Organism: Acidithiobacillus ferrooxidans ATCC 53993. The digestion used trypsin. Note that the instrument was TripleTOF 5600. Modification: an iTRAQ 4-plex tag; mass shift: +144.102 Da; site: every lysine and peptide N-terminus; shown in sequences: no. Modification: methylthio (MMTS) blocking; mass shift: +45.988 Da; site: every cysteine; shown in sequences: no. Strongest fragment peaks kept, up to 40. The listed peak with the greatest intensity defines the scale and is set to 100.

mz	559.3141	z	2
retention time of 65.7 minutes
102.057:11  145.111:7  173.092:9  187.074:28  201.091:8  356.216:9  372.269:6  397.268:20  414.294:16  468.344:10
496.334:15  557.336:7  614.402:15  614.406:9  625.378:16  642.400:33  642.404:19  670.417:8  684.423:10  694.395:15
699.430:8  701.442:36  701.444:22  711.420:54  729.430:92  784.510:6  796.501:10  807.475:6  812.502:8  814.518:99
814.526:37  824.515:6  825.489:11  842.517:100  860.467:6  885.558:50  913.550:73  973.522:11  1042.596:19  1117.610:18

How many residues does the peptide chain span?
It contains 9 residues.

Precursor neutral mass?
Multiplying (m/z − 1.00728) by 2 gives a neutral mass of 1116.614 Da.

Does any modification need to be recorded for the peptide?
No, none to report.

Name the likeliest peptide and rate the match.
LRVESLAEG
Reliability: 99%

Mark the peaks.
187.07 y2-H2O, 356.22 b5-H2O++, 397.27 b2-NH3, 414.29 b2, 496.33 b3-NH3, 614.41 a4, 625.38 b4-NH3, 642.40 b4, 701.44 a5, 711.42 b5-H2O, 729.43 b5, 814.52 a6, 824.52 b6-H2O, 825.49 b6-NH3, 842.52 b6, 885.56 a7, 913.55 b7, 1042.60 b8

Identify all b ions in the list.
b2, b4, b5, b6, b7 and b8.

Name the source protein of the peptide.
Homoserine dehydrogenase (DN052_05875, A0A2W1KJ88), residues 432 to 440 (shared; other genes: 1).

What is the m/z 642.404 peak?
The annotation at m/z 642.404 is b4, which stands for the first 4 residues (LRVE), charge 1+.

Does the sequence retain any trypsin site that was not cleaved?
After R2; 1 in total.